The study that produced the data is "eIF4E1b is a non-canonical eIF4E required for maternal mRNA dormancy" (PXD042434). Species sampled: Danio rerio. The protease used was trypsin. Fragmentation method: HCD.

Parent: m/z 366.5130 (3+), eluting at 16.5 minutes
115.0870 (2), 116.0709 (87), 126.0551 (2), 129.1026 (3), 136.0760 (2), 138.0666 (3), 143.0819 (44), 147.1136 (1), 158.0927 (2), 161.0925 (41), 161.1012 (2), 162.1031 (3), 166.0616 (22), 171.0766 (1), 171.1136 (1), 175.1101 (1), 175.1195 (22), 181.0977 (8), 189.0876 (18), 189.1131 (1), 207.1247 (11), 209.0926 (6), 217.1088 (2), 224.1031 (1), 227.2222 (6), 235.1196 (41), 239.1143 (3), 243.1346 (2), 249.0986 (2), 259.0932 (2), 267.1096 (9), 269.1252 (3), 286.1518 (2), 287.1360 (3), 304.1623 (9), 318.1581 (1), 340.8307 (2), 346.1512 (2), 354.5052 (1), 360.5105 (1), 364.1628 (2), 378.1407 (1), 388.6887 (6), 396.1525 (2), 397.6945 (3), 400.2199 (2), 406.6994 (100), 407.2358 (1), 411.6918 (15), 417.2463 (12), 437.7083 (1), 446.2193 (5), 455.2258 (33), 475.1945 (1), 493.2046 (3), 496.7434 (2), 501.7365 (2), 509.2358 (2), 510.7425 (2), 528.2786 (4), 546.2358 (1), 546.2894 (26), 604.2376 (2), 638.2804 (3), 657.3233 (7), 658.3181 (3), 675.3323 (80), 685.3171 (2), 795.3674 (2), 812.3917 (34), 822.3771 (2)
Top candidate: STPHEELER - high, 99%
Molecular formula: C45H72N14O18
Organism: Danio rerio
Neutral mass: 1096.517 Da
Ions assigned:
175.1195,y1
304.1623,y2
417.2463,y3
546.2894,y4
675.3323,y5
812.3917,y6
406.6994,y6++
455.2258,y7++
189.0876,b2
158.0927,y1-NH3
286.1518,y2-H2O
287.1360,y2-NH3
400.2199,y3-NH3
528.2786,y4-H2O
657.3233,y5-H2O
795.3674,y6-NH3
446.2193,y7-H2O++
496.7434,y8-H2O++
171.0766,b2-H2O
161.0925,a2
360.5105,precursor-H2O+++
207.1247,internal-PH-CO
235.1196,internal-PH
239.1143,internal-HE-CO
243.1346,internal-EL
249.0986,internal-HE-H2O
259.0932,internal-EE
267.1096,internal-HE
346.1512,internal-PHE-H2O
364.1628,internal-PHE
378.1407,internal-HEE-H2O
396.1525,internal-HEE
493.2046,internal-PHEE
509.2358,internal-HEEL